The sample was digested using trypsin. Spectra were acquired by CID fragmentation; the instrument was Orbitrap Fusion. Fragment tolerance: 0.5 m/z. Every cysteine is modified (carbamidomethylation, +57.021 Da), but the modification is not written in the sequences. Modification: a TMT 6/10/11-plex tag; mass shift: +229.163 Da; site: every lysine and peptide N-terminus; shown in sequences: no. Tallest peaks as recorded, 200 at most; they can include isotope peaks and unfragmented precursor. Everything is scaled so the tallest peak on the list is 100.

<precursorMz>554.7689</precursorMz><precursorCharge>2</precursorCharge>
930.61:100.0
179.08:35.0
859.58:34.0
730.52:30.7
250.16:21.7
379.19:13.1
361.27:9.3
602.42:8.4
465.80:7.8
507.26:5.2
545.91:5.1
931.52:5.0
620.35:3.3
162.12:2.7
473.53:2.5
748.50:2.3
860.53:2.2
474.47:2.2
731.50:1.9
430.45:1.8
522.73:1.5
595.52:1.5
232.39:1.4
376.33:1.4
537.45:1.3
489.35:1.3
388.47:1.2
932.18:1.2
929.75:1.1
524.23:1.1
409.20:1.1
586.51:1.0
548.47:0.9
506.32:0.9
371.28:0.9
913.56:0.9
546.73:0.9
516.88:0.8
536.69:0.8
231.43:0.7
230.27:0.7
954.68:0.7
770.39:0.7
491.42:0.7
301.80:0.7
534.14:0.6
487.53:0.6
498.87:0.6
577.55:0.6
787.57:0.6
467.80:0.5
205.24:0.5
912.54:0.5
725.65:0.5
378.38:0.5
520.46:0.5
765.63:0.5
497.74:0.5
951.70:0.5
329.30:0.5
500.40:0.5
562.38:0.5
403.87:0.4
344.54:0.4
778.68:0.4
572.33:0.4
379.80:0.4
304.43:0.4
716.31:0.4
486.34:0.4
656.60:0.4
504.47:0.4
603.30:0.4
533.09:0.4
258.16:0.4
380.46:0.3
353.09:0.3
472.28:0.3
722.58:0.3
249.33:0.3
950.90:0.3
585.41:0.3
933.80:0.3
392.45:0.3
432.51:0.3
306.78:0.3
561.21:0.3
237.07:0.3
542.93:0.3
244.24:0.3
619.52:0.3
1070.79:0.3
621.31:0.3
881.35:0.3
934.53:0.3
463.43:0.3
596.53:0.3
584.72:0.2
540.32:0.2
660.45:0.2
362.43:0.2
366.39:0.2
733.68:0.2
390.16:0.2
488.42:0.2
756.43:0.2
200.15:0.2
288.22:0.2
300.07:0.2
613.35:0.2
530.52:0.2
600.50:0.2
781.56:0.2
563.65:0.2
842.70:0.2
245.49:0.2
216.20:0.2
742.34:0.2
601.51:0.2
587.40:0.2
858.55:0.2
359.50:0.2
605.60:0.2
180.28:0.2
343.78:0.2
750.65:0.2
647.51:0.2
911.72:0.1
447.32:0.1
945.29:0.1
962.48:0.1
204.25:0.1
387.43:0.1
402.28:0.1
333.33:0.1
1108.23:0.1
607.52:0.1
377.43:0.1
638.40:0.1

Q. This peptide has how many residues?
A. Residues: 7.

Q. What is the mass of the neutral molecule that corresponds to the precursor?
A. Take the m/z, subtract 1.00728, multiply what remains by 2, and you get 1107.523 Da.

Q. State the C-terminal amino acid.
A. Cysteine, written C.

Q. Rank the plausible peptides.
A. MQLQEAC - firm

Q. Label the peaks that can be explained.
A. y(1)-17 = 162.12, y(1) = 179.08, y(2) = 250.16, b(1) = 361.27, b(1) M+1 = 362.43, y(3) = 379.19, y(4) = 507.26, prec-18^2 = 545.91, b(3) = 602.42, b(3) M+1 = 603.30, y(5) = 620.35, y(5) M+1 = 621.31, b(4) = 730.52, b(4) M+1 = 731.50, y(6) = 748.50, b(5) = 859.58, b(5) M+1 = 860.53, b(6) = 930.61, b(6) M+1 = 931.52

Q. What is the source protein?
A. Tripartite motif-containing protein 72 (Trim72, Q1XH17), residues 138 to 144.

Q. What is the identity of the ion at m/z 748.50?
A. m/z: 748.50 | Ion: y(6) | Description: the last 6 residues (QLQEAC), charge 1+

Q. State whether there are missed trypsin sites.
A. None.

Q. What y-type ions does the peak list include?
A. y1, y2, y3, y4, y5 and y6.